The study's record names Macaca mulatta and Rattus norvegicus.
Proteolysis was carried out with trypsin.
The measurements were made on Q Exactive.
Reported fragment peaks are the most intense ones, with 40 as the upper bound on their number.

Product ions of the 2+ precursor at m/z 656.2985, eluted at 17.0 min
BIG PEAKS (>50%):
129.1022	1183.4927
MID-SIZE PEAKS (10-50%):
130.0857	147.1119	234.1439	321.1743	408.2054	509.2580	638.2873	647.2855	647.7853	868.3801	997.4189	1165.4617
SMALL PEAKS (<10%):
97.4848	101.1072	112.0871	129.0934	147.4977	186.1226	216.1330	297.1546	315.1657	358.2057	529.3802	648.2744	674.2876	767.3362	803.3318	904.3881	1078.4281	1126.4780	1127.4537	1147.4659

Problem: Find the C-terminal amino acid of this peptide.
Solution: Lysine, i.e. K.

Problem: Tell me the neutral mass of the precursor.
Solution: 1310.582 Da, i.e. (m/z − 1.00728) × 2.

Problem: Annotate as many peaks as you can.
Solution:
147.1119 y1 +K
234.1439 y2 +S
321.1743 y3 +S
408.2054 y4 +S
509.2580 y5 +T
638.2873 y6 +E
767.3362 y7 +E
868.3801 y8 +T
997.4189 y9 +E
1126.4780 y10 +E
1183.4927 y11 +G
186.1226 b2 +KG
315.1657 b3 +E
674.2876 b6 +ETE
803.3318 b7 +E
904.3881 b8 +T
1078.4281 b10 +SS
1165.4617 b11 +S
129.1022 y1-H2O
130.0857 y1-NH3
216.1330 y2-H2O
297.1546 b3-H2O
1147.4659 b11-H2O
101.1072 a1
647.2855 precursor-H2O 2+
647.7853 precursor-NH3 2+

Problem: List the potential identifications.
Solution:
- KGEETEETSSSK: 0.99

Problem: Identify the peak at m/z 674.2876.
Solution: m/z 674.2876: b6, the first 6 residues (KGEETE), charge 1+.

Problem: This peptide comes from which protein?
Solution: Craniofacial development protein 1 (CFDP1, F7G4Q8, Macaca mulatta), residues 135 to 146 (shared; other genes: 1).

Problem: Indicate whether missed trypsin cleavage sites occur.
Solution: 1 found, after K1.